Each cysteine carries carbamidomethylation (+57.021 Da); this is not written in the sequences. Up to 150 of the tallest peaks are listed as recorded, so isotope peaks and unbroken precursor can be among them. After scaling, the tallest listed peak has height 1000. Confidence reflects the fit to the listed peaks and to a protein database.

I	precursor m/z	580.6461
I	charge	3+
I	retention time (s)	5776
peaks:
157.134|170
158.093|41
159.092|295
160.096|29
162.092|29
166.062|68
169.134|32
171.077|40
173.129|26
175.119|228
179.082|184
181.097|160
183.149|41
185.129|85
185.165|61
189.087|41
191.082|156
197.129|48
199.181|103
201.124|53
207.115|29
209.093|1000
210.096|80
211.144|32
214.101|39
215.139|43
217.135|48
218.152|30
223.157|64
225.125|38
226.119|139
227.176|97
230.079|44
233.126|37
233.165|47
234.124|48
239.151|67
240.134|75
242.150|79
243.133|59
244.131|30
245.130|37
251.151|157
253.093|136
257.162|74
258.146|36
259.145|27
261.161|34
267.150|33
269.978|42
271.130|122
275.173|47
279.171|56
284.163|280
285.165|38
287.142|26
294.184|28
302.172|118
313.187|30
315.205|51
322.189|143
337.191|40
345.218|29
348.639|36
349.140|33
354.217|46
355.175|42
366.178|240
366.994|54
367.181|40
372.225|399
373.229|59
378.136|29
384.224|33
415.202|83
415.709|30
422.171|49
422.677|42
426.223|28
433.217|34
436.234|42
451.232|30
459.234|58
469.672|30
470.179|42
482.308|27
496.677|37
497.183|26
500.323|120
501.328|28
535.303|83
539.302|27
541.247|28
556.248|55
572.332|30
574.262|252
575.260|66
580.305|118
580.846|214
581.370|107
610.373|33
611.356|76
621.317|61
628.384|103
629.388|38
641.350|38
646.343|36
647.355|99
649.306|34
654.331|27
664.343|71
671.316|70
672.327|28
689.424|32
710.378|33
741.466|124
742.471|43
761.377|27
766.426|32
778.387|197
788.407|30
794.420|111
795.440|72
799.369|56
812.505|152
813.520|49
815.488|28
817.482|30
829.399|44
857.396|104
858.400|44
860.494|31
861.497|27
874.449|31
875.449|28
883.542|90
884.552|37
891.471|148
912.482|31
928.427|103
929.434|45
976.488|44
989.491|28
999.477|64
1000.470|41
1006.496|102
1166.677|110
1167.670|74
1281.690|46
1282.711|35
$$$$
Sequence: no reliable match
Neutral mass: 1738.916 Da

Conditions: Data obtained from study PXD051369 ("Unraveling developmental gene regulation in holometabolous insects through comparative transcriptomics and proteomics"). The sample analysed here came from Bombyx mori. Sample conditions: material: whole animal; time: pupa, day 3 post-pupation; stage: pupa. The digestion used trypsin. How were the spectra acquired? On Orbitrap Exploris 480, using HCD.